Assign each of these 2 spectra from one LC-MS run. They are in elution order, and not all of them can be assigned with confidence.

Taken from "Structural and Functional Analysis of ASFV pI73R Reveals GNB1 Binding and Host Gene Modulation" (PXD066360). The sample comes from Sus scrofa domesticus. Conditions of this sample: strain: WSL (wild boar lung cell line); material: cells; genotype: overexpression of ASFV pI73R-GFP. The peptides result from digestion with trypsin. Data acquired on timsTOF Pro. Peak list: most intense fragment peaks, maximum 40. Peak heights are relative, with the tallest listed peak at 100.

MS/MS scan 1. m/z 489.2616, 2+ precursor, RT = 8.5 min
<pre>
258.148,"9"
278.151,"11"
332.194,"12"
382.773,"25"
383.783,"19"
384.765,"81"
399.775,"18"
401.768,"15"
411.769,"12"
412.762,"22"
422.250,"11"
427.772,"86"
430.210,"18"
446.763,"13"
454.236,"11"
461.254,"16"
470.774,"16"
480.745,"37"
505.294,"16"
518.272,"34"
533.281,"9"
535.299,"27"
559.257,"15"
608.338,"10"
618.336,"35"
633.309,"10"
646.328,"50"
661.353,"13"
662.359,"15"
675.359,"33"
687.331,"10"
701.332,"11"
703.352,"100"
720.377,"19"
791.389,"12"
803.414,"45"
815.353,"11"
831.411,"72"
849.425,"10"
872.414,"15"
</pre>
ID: [Acetyl]-VYRGQGQK
Confidence: 75%
Precursor neutral mass: 976.509 Da
Peak labels:
y(2)-NH3 258.148
y(3) 332.194
b(3) 461.254
p-NH3++ 480.745
b(4) 518.272
a(5) 618.336
b(5) 646.328
a(6) 675.359
b(6) 703.352
a(7) 803.414
b(7) 831.411

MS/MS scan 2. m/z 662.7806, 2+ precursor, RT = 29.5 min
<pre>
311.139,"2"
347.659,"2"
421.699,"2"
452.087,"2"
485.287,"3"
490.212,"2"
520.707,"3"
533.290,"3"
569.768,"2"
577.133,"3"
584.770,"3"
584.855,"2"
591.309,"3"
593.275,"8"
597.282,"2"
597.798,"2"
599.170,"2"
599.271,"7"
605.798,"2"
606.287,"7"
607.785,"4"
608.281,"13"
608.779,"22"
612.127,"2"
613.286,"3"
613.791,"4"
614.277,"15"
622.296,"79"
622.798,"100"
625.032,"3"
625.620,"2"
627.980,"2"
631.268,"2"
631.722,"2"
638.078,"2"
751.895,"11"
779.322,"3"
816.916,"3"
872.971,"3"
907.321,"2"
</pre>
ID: unassigned
Precursor neutral mass: 1323.547 Da